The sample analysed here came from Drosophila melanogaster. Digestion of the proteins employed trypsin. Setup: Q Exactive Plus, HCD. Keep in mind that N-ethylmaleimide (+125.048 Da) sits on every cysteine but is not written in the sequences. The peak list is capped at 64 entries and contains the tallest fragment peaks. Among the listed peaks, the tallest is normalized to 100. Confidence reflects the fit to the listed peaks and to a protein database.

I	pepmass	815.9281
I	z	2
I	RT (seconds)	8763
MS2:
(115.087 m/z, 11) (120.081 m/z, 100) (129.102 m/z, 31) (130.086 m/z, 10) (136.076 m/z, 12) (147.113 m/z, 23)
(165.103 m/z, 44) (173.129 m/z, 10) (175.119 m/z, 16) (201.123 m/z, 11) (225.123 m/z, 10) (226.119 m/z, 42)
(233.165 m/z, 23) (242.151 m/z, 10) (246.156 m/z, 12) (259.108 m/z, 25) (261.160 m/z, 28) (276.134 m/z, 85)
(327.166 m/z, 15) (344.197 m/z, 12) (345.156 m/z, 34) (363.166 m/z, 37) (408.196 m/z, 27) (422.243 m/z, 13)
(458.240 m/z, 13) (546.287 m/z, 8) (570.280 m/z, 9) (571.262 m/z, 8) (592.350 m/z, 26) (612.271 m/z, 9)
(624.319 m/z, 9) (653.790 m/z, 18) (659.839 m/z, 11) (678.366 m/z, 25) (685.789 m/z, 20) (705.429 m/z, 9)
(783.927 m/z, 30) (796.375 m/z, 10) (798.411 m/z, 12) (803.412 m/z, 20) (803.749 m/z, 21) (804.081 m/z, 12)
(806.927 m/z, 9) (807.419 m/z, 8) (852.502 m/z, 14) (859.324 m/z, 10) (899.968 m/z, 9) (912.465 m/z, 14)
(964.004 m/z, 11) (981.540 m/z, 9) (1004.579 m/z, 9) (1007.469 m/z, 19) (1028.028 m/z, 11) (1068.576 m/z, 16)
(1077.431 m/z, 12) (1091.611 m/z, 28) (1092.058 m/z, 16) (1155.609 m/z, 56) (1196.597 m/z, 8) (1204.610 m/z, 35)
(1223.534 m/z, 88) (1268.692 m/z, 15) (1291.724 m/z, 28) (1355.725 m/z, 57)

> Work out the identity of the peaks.
y1 +K 147.113
y3 +M(ox)K 422.243
y5 +GL 592.350
y6 +L 705.429
y7 +F 852.502
y8 +E 981.540
y9 +S 1068.576
y10 +S 1155.609
y11 +I 1268.692
y12 +S 1355.725
y12++ 678.366
b2 +FQ 276.134
b3 +S 363.166
y1-H2O 129.102
y1-NH3 130.086
y9-CH4SO 1004.579
y10-CH4SO 1091.611
y12-CH4SO 1291.724
b2-NH3 259.108
b3-H2O 345.156
b4-H2O 458.240
precursor-CH4SO++ 783.927
precursor-H2O++ 806.927
precursor-NH3++ 807.419
int. SI-CO 173.129
int. SI 201.123
int. FL-CO 233.165
int. FL 261.160
Imm-F 120.081

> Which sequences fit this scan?
FQSISSEFLGLM(ox)KK (0.99)

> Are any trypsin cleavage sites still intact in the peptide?
The peptide has 1, after K13.